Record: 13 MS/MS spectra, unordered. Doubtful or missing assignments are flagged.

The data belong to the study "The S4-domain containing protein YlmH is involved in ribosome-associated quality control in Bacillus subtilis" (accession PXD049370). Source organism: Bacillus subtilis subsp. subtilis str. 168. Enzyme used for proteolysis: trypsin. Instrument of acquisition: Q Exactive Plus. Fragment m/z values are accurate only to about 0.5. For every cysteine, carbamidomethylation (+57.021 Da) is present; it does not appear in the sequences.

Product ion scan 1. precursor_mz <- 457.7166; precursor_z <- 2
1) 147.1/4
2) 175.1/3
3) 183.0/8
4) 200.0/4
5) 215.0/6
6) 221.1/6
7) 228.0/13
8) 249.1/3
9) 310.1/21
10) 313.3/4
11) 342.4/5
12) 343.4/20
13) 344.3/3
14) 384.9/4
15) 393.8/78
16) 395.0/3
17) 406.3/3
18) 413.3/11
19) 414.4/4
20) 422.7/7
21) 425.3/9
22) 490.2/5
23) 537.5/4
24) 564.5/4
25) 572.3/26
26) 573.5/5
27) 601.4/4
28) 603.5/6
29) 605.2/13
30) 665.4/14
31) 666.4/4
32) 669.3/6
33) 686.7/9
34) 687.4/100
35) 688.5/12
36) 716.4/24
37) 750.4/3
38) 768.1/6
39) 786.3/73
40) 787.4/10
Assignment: no peptide assigned

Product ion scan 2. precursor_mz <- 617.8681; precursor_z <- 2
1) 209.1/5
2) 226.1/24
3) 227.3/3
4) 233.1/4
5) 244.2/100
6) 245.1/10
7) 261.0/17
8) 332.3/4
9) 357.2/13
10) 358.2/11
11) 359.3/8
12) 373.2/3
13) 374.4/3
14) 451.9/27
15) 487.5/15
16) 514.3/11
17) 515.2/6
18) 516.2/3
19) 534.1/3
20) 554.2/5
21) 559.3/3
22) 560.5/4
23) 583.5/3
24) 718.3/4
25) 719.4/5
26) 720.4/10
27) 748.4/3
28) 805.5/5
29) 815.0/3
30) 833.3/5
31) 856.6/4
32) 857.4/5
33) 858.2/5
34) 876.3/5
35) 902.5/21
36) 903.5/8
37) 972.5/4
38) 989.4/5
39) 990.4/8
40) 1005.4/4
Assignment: unassigned

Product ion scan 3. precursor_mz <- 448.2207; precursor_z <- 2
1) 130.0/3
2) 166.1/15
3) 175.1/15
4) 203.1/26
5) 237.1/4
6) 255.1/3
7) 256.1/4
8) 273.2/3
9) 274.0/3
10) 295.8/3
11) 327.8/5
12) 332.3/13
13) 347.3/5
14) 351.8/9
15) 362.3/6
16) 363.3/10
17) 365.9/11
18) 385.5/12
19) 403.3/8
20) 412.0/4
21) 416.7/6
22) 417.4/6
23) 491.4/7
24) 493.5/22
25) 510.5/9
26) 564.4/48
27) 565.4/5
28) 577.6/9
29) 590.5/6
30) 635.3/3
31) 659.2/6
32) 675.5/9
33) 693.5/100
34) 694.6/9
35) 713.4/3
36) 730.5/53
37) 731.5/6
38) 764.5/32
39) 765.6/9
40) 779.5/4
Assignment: no confident match

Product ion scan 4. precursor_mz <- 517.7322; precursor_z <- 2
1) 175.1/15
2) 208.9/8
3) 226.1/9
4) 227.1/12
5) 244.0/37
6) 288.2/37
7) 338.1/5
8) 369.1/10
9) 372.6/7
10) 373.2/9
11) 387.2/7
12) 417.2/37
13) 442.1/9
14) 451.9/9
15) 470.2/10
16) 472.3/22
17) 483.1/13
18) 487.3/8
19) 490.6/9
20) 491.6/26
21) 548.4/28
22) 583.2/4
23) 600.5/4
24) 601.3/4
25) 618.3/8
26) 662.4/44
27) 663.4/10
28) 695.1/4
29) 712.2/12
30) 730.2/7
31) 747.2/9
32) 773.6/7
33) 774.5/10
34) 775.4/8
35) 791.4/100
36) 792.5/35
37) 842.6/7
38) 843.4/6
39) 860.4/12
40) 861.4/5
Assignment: no reliable match

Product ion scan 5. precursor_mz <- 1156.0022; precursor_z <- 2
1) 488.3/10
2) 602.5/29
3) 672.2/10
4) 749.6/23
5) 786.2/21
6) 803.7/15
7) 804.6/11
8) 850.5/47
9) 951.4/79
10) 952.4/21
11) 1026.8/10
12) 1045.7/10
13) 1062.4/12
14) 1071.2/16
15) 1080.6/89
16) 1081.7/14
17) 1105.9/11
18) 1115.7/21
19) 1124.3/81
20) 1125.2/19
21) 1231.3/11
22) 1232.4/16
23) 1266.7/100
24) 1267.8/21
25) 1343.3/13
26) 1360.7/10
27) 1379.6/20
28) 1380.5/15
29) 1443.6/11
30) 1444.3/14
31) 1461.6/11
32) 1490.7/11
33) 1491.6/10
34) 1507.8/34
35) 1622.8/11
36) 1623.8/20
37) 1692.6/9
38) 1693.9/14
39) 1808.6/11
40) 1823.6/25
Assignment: GLGEM[+15.9949]NADQLWETTM[+15.9949]NPESR
How sure: 99%
Alternatives: none
PTMs: oxidation on M5 and oxidation on M15 | Protein match: DNA topoisomerase 4 subunit B (parE, Q59192) | Residues: 578-597 | Species: Bacillus subtilis
Fragment annotation:
| m/z | ion |
|---|---|
| 1266.7 | y10+ |
| 1080.6 | y9+ |
| 951.4 | y8+ |
| 850.5 | y7+ |
| 1507.8 | y12+ |
| 602.5 | y5+ |
| 749.6 | y6+ |
| 952.4 | y8+ 13C |
| 1267.8 | y10+ 13C |
| 1379.6 | y11+ |
| 1071.2 | y18++ |
| 1380.5 | y11+ 13C |
| 1081.7 | y9+ 13C |
| 1693.9 | y14+ |
| 1461.6 | b13+ |
| 1490.7 | y12-NH3+ |
| 1622.8 | y13+ |
| 488.3 | y4+ |
| 1360.7 | b12+ |
| 1491.6 | y12-NH3+ 13C |
| 1045.7 | b10+ |

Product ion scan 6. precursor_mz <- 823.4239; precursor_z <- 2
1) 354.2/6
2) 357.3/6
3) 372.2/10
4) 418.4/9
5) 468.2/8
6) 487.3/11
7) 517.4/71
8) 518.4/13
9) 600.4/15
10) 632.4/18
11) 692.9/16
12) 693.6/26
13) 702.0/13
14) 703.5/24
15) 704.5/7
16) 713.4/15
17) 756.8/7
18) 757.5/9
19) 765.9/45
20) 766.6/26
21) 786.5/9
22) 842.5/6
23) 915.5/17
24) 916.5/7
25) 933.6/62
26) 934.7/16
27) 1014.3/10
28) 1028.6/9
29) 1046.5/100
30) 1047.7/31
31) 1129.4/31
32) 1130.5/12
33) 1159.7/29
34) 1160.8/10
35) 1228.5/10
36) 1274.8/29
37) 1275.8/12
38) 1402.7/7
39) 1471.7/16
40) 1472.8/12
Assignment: DKQDILETADVKDR
How sure: 99%
Alternatives: none
PTMs: none | Protein match: Lon protease 1 (lon1, P37945) | Residues: 177-190 | Species: Bacillus subtilis
Fragment annotation:
| m/z | ion |
|---|---|
| 1046.5 | y9+ |
| 517.4 | y4+ |
| 933.6 | y8+ |
| 765.9 | y13++ |
| 1047.7 | y9+ 13C |
| 1159.7 | y10+ |
| 1274.8 | y11+ |
| 703.5 | y6+ |
| 632.4 | y5+ |
| 934.7 | y8+ 13C |
| 692.9 | y12-H2O++ |
| 1471.7 | b13+ |
| 600.4 | b5+ |
| 713.4 | b6+ |
| 702.0 | y12++ |
| 518.4 | y4+ 13C |
| 1275.8 | y11+ 13C |
| 1472.8 | b13+ 13C |
| 487.3 | b4+ |
| 1160.8 | y10+ 13C |
| 372.2 | b3+ |
| 418.4 | y3+ |
| 1028.6 | y9-H2O+ |
| 786.5 | y7-H2O+ |
| 1402.7 | y12+ |
| 704.5 | y6+ 13C |
| 354.2 | b3-H2O+ |
| 842.5 | b7+ |

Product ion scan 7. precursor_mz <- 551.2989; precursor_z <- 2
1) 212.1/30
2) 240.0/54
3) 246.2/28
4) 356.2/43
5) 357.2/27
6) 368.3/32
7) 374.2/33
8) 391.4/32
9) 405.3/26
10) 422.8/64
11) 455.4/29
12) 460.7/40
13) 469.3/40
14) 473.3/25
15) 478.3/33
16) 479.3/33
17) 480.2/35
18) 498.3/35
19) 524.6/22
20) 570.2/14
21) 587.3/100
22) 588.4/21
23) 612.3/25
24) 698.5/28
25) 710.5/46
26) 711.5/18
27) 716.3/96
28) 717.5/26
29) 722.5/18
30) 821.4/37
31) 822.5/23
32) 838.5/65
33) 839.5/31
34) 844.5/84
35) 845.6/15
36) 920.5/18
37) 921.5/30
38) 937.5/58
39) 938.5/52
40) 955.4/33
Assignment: QEKENVQVK
How sure: 99%
Alternatives: none
PTMs: none | Protein match: Uncharacterized protein YabN (yabN, P37556) | Residues: 107-115 | Species: Bacillus subtilis
Fragment annotation:
| m/z | ion |
|---|---|
| 587.3 | y5+ |
| 716.3 | y6+ |
| 844.5 | y7+ |
| 422.8 | y7++ |
| 937.5 | b8-H2O+ |
| 240.0 | b2-H2O+ |
| 356.2 | y3-H2O+ |
| 955.4 | b8+ |
| 374.2 | y3+ |
| 698.5 | y6-H2O+ |
| 246.2 | y2+ |
| 717.5 | y6+ 13C |
| 473.3 | y4+ |
| 612.3 | b5-NH3+ |
| 588.4 | y5+ 13C |
| 845.6 | y7+ 13C |
| 570.2 | y5-NH3+ |

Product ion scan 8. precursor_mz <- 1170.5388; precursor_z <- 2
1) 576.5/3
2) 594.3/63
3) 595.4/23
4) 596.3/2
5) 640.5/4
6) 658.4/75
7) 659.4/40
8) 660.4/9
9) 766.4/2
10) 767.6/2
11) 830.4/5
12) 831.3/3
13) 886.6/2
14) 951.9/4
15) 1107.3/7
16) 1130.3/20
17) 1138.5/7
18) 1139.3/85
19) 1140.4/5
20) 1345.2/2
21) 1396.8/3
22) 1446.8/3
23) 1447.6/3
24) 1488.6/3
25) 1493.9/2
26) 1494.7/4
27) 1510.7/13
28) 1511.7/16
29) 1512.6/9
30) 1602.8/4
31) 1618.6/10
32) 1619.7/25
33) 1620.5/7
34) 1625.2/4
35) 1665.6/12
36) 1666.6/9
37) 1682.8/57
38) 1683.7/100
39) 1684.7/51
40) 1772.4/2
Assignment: NVLIEM[+15.9949]HGNNGSIDGDPPAAM[+15.9949]R
How sure: 60%
Alternatives: none
Fragment annotation:
| m/z | ion |
|---|---|
| 658.4 | y6+ |
| 1682.8 | b16+ |
| 659.4 | y6+ 13C |
| 1510.7 | b14+ |
| 1138.5 | b10+ |
| 830.4 | y8+ |
| 640.5 | y6-H2O+ |
| 831.3 | y8+ 13C |
| 886.6 | y17++ |

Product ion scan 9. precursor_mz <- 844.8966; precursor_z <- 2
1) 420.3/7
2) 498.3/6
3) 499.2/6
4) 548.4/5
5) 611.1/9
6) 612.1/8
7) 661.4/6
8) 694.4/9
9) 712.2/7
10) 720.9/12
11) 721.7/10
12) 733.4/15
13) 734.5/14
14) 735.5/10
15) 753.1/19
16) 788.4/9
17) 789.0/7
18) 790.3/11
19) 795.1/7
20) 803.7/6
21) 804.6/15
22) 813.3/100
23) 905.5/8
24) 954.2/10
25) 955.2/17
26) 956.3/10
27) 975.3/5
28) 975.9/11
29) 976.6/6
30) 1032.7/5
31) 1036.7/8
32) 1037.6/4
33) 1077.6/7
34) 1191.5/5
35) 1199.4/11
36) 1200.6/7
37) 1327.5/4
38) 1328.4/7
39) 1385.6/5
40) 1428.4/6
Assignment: IAGTM[+15.9949]YMDEIKDASK
How sure: 95%
Alternatives: none
PTMs: oxidation on M5 | Protein match: Methyl-accepting chemotaxis protein McpB (mcpB, P39215) | Residues: 264-278 | Species: Bacillus subtilis
Fragment annotation:
| m/z | ion |
|---|---|
| 753.1 | y13++ |
| 790.3 | y7+ |
| 1199.4 | y10+ |
| 788.4 | y14++ |
| 1036.7 | y9+ |
| 905.5 | y8+ |
| 1200.6 | y10+ 13C |
| 420.3 | y4+ |
| 661.4 | y6+ |
| 548.4 | y5+ |
| 1037.6 | y9+ 13C |

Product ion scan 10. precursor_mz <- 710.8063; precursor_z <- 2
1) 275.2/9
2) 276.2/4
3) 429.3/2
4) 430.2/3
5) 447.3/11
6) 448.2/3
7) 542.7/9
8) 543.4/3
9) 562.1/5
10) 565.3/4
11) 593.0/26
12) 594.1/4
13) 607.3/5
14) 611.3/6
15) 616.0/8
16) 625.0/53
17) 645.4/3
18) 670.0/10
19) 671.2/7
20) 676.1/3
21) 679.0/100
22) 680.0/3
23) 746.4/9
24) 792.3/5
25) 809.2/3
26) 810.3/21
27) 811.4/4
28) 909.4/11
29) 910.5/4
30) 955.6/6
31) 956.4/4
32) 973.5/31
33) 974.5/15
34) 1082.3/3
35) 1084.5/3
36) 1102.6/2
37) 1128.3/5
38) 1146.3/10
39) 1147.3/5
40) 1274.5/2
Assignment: GDFQYTM[+15.9949]DGDKK
How sure: 99%
Alternatives: none
PTMs: oxidation on M7 | Protein match: Methyl-accepting chemotaxis protein McpA (mcpA, P39214) | Residues: 238-249 | Species: Bacillus subtilis
Fragment annotation:
| m/z | ion |
|---|---|
| 625.0 | y10++ |
| 973.5 | y8+ |
| 810.3 | y7+ |
| 447.3 | y4+ |
| 1146.3 | b10+ |
| 542.7 | y9-H2O++ or y9-NH3++ |
| 275.2 | y2+ |
| 955.6 | y8-H2O+ |
| 611.3 | b5+ |
| 1147.3 | b10+ 13C |
| 562.1 | y5+ |
| 792.3 | y7-H2O+ |
| 1128.3 | b10-H2O+ |
| 811.4 | y7+ 13C |
| 1084.5 | y9-NH3+ |
| 1274.5 | b11+ |
| 429.3 | y4-H2O+ |

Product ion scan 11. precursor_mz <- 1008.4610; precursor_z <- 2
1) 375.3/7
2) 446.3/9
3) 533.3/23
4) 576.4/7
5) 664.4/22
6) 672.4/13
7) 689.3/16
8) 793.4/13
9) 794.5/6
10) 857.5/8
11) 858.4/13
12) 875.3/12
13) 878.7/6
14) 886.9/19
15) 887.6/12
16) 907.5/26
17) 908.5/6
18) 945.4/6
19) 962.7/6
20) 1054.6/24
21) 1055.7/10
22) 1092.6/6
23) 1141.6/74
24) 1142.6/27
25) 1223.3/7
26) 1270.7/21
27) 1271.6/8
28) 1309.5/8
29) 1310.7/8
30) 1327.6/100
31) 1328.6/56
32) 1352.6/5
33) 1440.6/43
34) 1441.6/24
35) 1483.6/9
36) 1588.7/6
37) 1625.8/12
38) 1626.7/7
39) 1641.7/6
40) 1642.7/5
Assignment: NEFGQLGESFNEMSASLR
How sure: 99%
Alternatives: none
PTMs: none | Protein match: Methyl-accepting chemotaxis protein TlpB (tlpB, P39217) | Residues: 334-351 | Species: Bacillus subtilis
Fragment annotation:
| m/z | ion |
|---|---|
| 1327.6 | y12+ |
| 1141.6 | y10+ |
| 1328.6 | y12+ 13C |
| 1440.6 | y13+ |
| 1142.6 | y10+ 13C |
| 907.5 | y8+ |
| 1054.6 | y9+ |
| 1441.6 | y13+ 13C |
| 533.3 | y5+ |
| 664.4 | y6+ |
| 1270.7 | y11+ |
| 886.9 | y16++ |
| 689.3 | b6+ |
| 858.4 | b8-NH3+ |
| 672.4 | b6-NH3+ |
| 793.4 | y7+ |
| 875.3 | b8+ |
| 1625.8 | y15+ |
| 1055.7 | y9+ 13C |
| 1483.6 | b13+ |
| 446.3 | y4+ |
| 1310.7 | y12-NH3+ |
| 1309.5 | y12-H2O+ |
| 1271.6 | y11+ 13C |
| 857.5 | b8-H2O+ |
| 375.3 | y3+ |
| 576.4 | b5+ |
| 1626.7 | y15+ 13C |
| 794.5 | y7+ 13C |
| 908.5 | y8+ 13C |
| 1092.6 | b10-NH3+ |
| 945.4 | b9-NH3+ |
| 1641.7 | b15+ |
| 962.7 | b9+ |
| 1352.6 | b12+ |
| 1642.7 | b15+ 13C |

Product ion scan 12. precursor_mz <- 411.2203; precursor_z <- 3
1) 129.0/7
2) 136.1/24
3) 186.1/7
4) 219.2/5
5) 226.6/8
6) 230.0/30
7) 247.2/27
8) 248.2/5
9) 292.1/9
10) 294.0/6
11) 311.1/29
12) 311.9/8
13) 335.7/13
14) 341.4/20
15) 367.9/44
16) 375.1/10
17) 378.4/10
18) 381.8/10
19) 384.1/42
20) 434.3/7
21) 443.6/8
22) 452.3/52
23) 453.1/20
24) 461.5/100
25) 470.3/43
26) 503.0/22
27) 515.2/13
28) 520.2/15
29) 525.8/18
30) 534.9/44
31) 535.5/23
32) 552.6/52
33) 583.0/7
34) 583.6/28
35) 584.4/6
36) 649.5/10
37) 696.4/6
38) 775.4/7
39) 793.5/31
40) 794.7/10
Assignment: YM[+15.9949]KPLIEHGK
How sure: 99%
Alternatives: none
PTMs: oxidation on M2 | Protein match: DNA topoisomerase 4 subunit B (parE, Q59192) | Residues: 521-530 | Species: Bacillus subtilis
Fragment annotation:
| m/z | ion |
|---|---|
| 461.5 | y8++ |
| 452.3 | y4-H2O+ or y8-H2O++ |
| 534.9 | y9++ |
| 470.3 | y4+ |
| 793.5 | y7+ |
| 311.1 | b2+ |
| 583.6 | y5+ |
| 136.1 | imm Y |
| 341.4 | y3+ |
| 525.8 | y9-H2O++ |
| 515.2 | b8++ |
| 381.8 | b6++ |
| 794.7 | y7+ 13C |
| 649.5 | b5+ |
| 292.1 | y5++ |
| 129.0 | y1-H2O+ |
| 186.1 | y2-H2O+ |
| 696.4 | y6+ |
| 584.4 | y5+ 13C |

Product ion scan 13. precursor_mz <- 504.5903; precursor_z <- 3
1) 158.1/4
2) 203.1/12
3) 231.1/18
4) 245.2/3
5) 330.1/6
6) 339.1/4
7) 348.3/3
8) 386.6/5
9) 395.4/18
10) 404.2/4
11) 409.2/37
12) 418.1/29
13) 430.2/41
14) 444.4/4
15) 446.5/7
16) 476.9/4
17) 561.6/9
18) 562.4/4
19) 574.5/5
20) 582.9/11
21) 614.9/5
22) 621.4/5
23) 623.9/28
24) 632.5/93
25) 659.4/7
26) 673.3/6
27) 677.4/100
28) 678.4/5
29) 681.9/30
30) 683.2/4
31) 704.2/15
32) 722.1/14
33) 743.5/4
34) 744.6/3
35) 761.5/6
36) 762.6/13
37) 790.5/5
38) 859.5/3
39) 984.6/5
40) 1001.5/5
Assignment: MVVYQTIGETGWK
How sure: 90%
Alternatives: none
PTMs: none | Protein match: Methyl-accepting chemotaxis protein McpC (mcpC, P54576) | Residues: 245-257 | Species: Bacillus subtilis
Fragment annotation:
| m/z | ion |
|---|---|
| 677.4 | y6+ |
| 632.5 | y11-H2O++ |
| 409.2 | b7-H2O++ |
| 681.9 | y12-H2O++ |
| 418.1 | b7++ |
| 395.4 | y7++ |
| 231.1 | b2+ |
| 203.1 | a2+ |
| 582.9 | y10-H2O++ |
| 561.6 | b10++ |
| 330.1 | b3+ |
| 790.5 | y7+ |
| 678.4 | y6+ 13C |
| 621.4 | b5+ |
| 1001.5 | y9-H2O+ |
| 339.1 | y6++ |